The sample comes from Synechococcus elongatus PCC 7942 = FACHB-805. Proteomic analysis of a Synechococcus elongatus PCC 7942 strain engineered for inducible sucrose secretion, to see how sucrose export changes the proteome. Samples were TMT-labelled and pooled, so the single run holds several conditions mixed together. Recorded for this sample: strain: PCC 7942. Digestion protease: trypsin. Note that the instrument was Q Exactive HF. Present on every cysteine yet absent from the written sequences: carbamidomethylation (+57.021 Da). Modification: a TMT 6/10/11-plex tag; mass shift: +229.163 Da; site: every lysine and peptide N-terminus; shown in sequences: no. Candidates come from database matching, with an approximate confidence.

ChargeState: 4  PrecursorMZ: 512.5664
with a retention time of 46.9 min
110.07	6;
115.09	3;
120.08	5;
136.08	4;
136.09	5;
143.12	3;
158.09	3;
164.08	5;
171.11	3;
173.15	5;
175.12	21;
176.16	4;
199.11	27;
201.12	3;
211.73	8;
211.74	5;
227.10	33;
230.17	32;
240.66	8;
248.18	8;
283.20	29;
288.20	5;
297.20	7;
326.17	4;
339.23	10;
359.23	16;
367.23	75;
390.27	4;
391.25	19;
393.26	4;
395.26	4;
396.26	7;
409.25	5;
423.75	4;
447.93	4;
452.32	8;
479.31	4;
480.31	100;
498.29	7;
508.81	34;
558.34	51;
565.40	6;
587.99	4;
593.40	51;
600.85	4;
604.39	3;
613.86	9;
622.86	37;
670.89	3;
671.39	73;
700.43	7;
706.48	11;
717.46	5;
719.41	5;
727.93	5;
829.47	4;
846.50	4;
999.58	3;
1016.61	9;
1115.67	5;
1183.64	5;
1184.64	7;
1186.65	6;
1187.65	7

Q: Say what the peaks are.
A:
110.07 → imm H
143.12 → GL-CO internal
158.09 → y1-NH3
171.11 → GL internal
175.12 → y1
199.11 → PE-CO internal
227.10 → PE internal
230.17 → intact tag
240.66 → b2^2
297.20 → b3^2
326.17 → PEV internal
339.23 → a1
359.23 → y4^2
367.23 → b1
423.75 → y5^2
447.93 → y10^3
452.32 → a2
480.31 → b2
508.81 → y7^2
558.34 → y8^2
565.40 → a3
593.40 → b3
613.86 → y9-H2O^2
622.86 → y9^2
671.39 → y10^2
700.43 → y4-NH3
706.48 → b4
717.46 → y4
719.41 → y11-NH3^2
727.93 → y11^2
829.47 → y5-NH3
846.50 → y5
999.58 → y7-NH3
1016.61 → y7
1115.67 → y8

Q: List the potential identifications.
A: HLILPEVGLEGQKR [very strong]

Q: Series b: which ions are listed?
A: b1, b2, b3 and b4.

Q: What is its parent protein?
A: Rhodanese-like (Synpcc7942_0158, Q31RX9), residues 22 to 35; it is shared, with other genes numbering 2.

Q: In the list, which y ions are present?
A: y1, y4, y5, y7, y8, y9, y10 and y11.

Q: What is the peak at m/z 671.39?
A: What appears at m/z 671.39 is y10^2, namely the last 10 residues (PEVGLEGQKR), charge 2+.